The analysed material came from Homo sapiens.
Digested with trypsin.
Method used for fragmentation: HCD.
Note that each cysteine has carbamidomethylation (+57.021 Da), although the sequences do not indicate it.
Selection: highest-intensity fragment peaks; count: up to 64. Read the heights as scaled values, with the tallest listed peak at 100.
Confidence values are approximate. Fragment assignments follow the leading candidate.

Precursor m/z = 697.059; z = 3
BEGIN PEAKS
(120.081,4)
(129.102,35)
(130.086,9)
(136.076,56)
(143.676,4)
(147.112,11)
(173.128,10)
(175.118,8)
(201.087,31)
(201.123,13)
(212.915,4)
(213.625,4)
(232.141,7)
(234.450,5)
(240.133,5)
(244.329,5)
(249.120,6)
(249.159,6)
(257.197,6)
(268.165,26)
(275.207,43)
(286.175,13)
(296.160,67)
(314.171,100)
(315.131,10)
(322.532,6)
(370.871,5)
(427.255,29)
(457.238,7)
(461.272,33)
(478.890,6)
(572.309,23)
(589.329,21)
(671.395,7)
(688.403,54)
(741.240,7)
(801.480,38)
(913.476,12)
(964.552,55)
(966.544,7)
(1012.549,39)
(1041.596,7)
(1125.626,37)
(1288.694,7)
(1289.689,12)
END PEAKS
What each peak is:
  147.112 y1
  275.207 y2
  461.272 y4
  589.329 y5
  688.403 y6
  801.480 y7
  964.552 y8
  201.087 b2
  314.171 b3
  427.255 b4
  913.476 b8
  457.238 b8^2
  1012.549 b9
  1125.626 b10
  1288.694 b11
  129.102 y1-H2O
  130.086 y1-NH3
  257.197 y2-H2O
  572.309 y5-NH3
  296.160 b3-H2O
  286.175 a3
  173.128 internal SL-CO
  201.123 internal SL
  315.131 internal QGE
  136.076 immonium Y
Interpretation: [Acetyl]-ASLLQSDRVLYLVQGEKK
Certainty: confident, 99%
Close rivals: none
Matched intensity: 84%
Species: Homo sapiens
Measured neutral mass: 2088.155 Da
Order not shown by the fragments: A1-S2, Q5-R8, G15-E16